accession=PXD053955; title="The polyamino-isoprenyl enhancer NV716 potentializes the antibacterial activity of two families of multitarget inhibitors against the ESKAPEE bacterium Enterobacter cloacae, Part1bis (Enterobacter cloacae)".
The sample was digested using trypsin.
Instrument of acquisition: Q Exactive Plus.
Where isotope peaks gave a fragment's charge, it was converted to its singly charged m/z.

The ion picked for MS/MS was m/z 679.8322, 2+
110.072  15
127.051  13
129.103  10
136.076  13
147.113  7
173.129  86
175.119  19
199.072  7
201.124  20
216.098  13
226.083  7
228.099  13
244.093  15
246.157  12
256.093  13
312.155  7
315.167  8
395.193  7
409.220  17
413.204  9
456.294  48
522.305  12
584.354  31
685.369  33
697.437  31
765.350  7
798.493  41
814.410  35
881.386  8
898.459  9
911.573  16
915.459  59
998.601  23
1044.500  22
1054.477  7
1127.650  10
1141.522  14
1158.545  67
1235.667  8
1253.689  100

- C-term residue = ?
  Arginine, R.

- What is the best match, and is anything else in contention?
  SINETEYLYAR - 99%

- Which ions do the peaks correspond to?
  136.076 (Imm-Y), 173.129 (a2+), 175.119 (y1+), 201.124 (b2+), 216.098 (internal NE-CO), 226.083 (internal NE-H2O), 244.093 (internal NE), 246.157 (y2+), 315.167 (b3+), 409.220 (y3+), 522.305 (y4+), 685.369 (y5+), 814.410 (y6+), 915.459 (y7+), 1044.500 (y8+), 1141.522 (y9-NH3+), 1158.545 (y9+)

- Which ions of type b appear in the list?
  b2 and b3.

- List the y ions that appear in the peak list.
  y1, y2, y3, y4, y5, y6, y7, y8 and y9.